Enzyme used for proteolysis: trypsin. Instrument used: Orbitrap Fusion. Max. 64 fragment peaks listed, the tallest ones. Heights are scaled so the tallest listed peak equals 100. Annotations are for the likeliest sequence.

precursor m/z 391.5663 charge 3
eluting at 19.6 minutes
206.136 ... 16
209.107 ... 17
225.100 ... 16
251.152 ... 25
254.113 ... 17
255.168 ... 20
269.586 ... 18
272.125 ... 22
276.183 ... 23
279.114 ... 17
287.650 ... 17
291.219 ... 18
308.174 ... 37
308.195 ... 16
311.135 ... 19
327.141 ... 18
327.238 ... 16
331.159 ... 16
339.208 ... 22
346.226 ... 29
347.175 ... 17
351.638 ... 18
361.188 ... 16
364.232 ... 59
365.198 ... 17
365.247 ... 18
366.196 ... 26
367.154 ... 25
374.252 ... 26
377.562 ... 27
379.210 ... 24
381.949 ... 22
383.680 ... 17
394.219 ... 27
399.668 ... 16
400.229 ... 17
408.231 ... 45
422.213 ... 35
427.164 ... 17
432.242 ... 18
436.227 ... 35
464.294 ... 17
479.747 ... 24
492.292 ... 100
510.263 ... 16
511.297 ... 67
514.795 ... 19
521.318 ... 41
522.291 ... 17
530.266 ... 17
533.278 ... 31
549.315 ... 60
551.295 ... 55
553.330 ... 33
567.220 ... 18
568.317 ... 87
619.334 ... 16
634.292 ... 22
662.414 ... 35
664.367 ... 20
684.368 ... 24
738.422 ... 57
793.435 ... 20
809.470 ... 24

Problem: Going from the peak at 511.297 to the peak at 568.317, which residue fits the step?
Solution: The gap comes to 57.020. The residue that fits is glycine (G), residue mass 57.021.

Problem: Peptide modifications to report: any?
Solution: No, there is none to report.

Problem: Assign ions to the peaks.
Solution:
ion	m/z
b5	492.29
y5	568.32
y4	511.30
b3	364.23
y7	738.42
y5-17	551.30
GHLN internal	422.21
b3-18	346.23
b2	251.15
y8	809.47
y6-17	664.37
a5	464.29
b8(2+)	400.23

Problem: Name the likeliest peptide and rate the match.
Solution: HILAGLGHLNK
Match confidence: 99%
Lower-ranked matches: none

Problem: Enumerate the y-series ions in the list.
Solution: y4, y5, y7 and y8.

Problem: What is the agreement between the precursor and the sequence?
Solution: Theoretical m/z = 391.5681, thus error = -4.7 ppm.